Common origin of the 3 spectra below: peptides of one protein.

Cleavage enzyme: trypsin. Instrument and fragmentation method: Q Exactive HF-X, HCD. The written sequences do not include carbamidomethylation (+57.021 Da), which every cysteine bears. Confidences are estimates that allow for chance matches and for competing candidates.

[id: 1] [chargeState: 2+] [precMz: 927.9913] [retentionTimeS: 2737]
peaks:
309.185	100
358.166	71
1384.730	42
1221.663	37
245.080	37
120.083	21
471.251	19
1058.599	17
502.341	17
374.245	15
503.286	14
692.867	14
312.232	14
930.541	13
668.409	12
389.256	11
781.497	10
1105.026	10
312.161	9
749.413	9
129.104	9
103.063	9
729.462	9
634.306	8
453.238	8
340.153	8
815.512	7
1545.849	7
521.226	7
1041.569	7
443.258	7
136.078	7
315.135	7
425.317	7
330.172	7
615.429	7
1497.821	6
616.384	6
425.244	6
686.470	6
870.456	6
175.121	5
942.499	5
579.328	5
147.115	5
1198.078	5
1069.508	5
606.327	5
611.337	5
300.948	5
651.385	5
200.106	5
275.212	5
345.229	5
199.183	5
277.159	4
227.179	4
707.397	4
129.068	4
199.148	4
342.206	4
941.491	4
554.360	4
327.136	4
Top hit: EDIIYYQDEAILNKK (99%)
Assignments:
y1-H2O 129.104
imm. Y 136.078
y1 147.115
int. II-CO 199.183
int. II 227.179
b2 245.080
y2 275.212
int. IY 277.159
int. YY 327.136
a3 330.172
b3-H2O 340.153
int. DII 342.206
b3 358.166
y3 389.256
a4 443.258
b4-H2O 453.238
b4 471.251
y4 502.341
y10++ 611.337
y5 615.429
y6 686.470
y11++ 692.867
y12++ 749.413
y7 815.512
y8 930.541
y9-NH3 1041.569
y9 1058.599
y10 1221.663
y11 1384.730
y12 1497.821
Probably mixed in: GAADASVAYSSDKLEENEAYQYAAVR (3+, m/z 926.78): b2 129.068, y1 175.121, b3 200.106, b4 315.135, y3 345.229, y6 707.397, y7 870.456, y8 941.491

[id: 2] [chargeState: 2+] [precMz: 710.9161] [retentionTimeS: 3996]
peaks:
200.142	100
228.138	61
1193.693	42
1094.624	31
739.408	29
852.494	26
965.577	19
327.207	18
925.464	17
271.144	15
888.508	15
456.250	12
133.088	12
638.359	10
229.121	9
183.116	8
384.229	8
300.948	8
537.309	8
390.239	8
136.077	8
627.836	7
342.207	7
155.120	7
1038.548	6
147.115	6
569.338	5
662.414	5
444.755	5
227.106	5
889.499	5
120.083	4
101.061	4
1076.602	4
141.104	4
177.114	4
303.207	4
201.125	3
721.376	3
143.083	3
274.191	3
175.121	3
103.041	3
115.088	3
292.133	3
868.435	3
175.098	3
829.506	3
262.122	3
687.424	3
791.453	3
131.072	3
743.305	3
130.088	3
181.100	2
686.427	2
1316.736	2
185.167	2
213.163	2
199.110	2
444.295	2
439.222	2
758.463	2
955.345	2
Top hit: NIVELLTTFSGVK (99%)
Assignments:
imm. F 120.083
y1-NH3 130.088
y1 147.115
int. IV-CO 185.167
a2 200.142
int. VE-CO 201.125
int. IV 213.163
b2 228.138
int. VE 229.121
int. FSG 292.133
y3 303.207
b3 327.207
int. IVE 342.207
y4 390.239
b4-NH3 439.222
b4 456.250
y5 537.309
b5 569.338
y6 638.359
y7 739.408
y8 852.494
y9 965.577
y10 1094.624
y11 1193.693

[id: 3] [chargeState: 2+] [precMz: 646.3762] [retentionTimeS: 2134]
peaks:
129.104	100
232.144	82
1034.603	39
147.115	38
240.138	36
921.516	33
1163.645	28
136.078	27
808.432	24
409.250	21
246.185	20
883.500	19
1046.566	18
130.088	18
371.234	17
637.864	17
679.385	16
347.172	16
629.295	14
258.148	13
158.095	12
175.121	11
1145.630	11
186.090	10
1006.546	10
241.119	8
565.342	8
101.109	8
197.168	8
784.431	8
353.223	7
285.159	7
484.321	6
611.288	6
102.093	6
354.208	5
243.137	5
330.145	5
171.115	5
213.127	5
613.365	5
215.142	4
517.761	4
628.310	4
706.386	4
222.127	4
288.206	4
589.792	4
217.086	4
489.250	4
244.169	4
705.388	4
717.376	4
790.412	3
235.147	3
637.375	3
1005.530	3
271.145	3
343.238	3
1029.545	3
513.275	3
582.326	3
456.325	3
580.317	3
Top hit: KEILENGVYVK (99%)
Assignments:
a1 101.109
y1-H2O 129.104
y1-NH3 130.088
imm. Y 136.078
y1 147.115
int. EI-CO 215.142
b2-H2O 240.138
b2-NH3 241.119
int. EI 243.137
y2 246.185
b2 258.148
int. NGV 271.145
a3 343.238
b3-H2O 353.223
b3-NH3 354.208
b3 371.234
y3 409.250
a4 456.325
b4 484.321
y5 565.342
y10++ 582.326
b5 613.365
precursor-H2O++ 637.375
precursor-NH3++ 637.864
y6 679.385
b7 784.431
y7 808.432
b8 883.500
y8 921.516
b9-NH3 1029.545
y9 1034.603
b9 1046.566
b10 1145.630
y10 1163.645

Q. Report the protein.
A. UDP-N-acetylmuramoylalanine--D-glutamate ligase (murD, A0A7Z8CWW4, Carnobacterium divergens).

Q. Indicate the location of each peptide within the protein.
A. KEILENGVYVK (248-258), EDIIYYQDEAILNKK (259-273), NIVELLTTFSGVK (302-314).

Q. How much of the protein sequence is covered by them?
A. 39 of 460 residues covered (8%).